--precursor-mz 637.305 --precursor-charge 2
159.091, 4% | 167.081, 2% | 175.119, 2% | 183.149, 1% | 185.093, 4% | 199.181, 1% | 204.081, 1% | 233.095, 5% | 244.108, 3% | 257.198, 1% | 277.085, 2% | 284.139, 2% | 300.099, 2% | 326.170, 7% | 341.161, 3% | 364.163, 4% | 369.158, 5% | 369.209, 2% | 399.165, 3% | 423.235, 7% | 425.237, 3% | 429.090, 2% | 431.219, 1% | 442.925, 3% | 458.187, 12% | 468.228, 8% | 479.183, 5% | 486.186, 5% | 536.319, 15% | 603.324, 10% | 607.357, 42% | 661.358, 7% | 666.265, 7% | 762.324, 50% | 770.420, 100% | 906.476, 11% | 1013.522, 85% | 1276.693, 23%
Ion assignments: y1 +R (175.119), y3 +FT (423.235), y4 +L (536.319), y5 +A (607.357), y6 +Y (770.420), y8 +GW (1013.522), b3-H2O (300.099), a2 (233.095), int GW (244.108), imm W (159.091)
Top hit: EMGWYALFTR
Confidence in the match: 0.99
Theoretical neutral mass: 1272.5961 Da
Intensity explained: 59%
Bond coverage: 6 of 9
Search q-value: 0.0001
Taxon: Chlamydomonas reinhardtii
Order taken from the database: E1-M2, G3-W4, F8-T9

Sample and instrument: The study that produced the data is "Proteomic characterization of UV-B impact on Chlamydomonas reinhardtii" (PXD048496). The sample comes from Chlamydomonas reinhardtii. Recorded for this sample: material: cells, membrane-enriched pellet; treatment: UV-B; time: 16 h; medium: High Salt Medium. The digestion used trypsin. Tandem mass spectra were obtained on Q Exactive HF.